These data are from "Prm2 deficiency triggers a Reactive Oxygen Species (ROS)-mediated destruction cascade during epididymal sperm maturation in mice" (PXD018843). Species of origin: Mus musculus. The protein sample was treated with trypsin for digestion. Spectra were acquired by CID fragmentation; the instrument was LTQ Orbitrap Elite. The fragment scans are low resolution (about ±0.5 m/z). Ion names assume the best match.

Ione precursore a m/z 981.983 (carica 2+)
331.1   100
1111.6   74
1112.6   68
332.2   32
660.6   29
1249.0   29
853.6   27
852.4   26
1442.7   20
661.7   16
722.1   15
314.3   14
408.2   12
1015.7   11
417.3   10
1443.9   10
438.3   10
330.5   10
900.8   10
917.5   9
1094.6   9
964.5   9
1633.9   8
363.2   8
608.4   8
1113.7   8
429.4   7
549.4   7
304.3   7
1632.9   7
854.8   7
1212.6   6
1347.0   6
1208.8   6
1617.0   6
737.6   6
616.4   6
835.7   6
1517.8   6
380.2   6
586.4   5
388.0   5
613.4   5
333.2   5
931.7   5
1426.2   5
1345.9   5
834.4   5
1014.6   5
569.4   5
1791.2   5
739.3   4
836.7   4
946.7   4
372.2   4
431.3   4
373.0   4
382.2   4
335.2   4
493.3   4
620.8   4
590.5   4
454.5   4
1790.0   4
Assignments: 331.1 is y3+, 660.6 is y6+, 917.5 is y8+, 1014.6 is y9+, 1111.6 is y10+, 1249.0 is y11+, 1442.7 is y13+, 722.1 is y13++, 408.2 is b3+, 852.4 is b7+, 1517.8 is b13+, 1632.9 is b14+, 314.3 is y3-NH3+, 1094.6 is y10-NH3+, 834.4 is b7-H2O+, 380.2 is a3+, 493.3 is a4+, 590.5 is a5+, 661.7 is y6+ 13C, 1633.9 is b14+ 13C
Proposed peptide: DEYLPPHPPQETLDVGR 99%
PTMs: none | Molecular formula: C87H131N23O29 | Theoretical neutral mass: 1961.9483 Da | Matched intensity: 51% | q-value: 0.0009 | Precursor neutral mass: 1961.951 Da